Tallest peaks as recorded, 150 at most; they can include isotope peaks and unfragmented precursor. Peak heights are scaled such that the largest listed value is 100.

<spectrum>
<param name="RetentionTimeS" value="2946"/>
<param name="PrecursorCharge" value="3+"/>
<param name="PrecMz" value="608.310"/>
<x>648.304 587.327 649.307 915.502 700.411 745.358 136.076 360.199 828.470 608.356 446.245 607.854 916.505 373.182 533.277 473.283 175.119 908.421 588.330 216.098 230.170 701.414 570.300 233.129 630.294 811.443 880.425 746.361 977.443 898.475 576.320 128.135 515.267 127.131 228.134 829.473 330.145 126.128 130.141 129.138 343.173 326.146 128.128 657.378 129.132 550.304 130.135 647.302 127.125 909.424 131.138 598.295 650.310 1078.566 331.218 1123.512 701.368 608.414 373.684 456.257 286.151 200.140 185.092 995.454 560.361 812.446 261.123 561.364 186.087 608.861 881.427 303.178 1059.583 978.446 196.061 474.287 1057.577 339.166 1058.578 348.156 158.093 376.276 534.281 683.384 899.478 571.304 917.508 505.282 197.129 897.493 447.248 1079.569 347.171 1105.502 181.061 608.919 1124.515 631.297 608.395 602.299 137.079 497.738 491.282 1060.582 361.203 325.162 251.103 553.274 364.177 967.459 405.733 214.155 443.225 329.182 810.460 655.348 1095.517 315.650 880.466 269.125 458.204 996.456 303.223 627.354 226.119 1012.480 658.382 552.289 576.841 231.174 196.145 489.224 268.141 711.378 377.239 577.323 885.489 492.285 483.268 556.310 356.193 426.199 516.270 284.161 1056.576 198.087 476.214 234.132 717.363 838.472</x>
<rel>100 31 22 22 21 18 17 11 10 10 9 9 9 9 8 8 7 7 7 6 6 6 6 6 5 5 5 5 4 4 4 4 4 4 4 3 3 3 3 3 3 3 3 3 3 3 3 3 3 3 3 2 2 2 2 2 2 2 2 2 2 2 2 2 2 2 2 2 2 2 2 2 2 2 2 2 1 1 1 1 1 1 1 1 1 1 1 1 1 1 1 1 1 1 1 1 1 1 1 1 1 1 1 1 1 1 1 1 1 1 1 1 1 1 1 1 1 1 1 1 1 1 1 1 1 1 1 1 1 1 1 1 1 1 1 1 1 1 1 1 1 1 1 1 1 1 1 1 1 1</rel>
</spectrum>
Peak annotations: 648.304 b4, 587.327 y5, 649.307 b4 iso1, 915.502 y8, 700.411 y6, 745.358 b5, 136.076 imm. Y, 360.199 y3, 828.470 y7, 446.245 b2, 916.505 y8 iso1, 533.277 b3, 473.283 y4, 175.119 y1, 908.421 b6, 588.330 y5 iso1, 216.098 int. SQ, 230.170 cleaved tag, 701.414 y6 iso1, 570.300 y5-NH3, 233.129 int. PY-CO, 630.294 b4-H2O, 811.443 y7-NH3, 880.425 a6, 746.361 b5 iso1, 977.443 b7-H2O, 898.475 y8-NH3, 128.135 reporter, 515.267 b3-H2O, 127.131 reporter, 228.134 int. IN, 829.473 y7 iso1, 330.145 int. PYS-H2O, 126.128 reporter, 130.141 reporter, 129.138 reporter, 343.173 y3-NH3, 128.128 reporter, 129.132 reporter, 130.135 reporter, 127.125 reporter, 909.424 b6 iso1, 131.138 reporter, 650.310 b4 iso2, 1078.566 y9, 331.218 b1, 1123.512 b8, 456.257 y4-NH3, 286.151 y2-NH3, 200.140 int. IN-CO, 995.454 b7, 812.446 y7-NH3 iso1, 261.123 int. PY, 186.087 int. GQ, 881.427 a6 iso1, 303.178 y2, 978.446 b7-H2O iso1, 474.287 y4 iso1, 348.156 int. PYS, 158.093 y1-NH3, 534.281 b3 iso1, 683.384 y6-NH3, 899.478 y8-NH3 iso1, 571.304 y5-NH3 iso1, 917.508 y8 iso2, 505.282 a3, 897.493 y8-H2O, 447.248 b2 iso1, 1079.569 y9 iso1, 1105.502 b8-H2O, 1124.515 b8 iso1, 631.297 b4-H2O iso1, 137.079 imm. Y iso1, 361.203 y3 iso1, 251.103 int. YS, 967.459 a7, 443.225 int. SQIN, 329.182 int. SQI, 1095.517 a8, 996.456 b7 iso1, 303.223 a1, 231.174 cleaved tag iso1, 356.193 int. QIN, 516.270 b3-H2O iso1, 198.087 int. SQ-H2O, 476.214 int. PYSQ, 234.132 int. PY-CO iso1, 717.363 a5
Call: [TMT6plex]-TDSDPYSQINLGQR 0.99
PTMs: a TMT 6/10/11-plex tag on the N-terminus
Molecular formula: C74[13C]4H124N21[15N]O28
Monoisotopic mass: 1821.9060 Da
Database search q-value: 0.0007
Source protein: dynamin GTPase (Drp1, Q8IHG0)
Location: 513-526
Measured neutral mass: 1821.908 Da

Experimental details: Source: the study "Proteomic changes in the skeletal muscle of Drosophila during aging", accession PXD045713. Sample origin: Drosophila melanogaster. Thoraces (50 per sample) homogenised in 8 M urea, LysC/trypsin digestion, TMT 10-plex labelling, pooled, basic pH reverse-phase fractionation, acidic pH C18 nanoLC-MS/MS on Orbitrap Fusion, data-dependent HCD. Recorded for this sample: run type: fraction series; strain: w1118; material: thorax (skeletal muscle), male; mixed conditions: age 1 week and 8 weeks; fraction: 7. Peptides were produced with trypsin as the protease. Note that the data were acquired on Orbitrap Fusion with HCD fragmentation.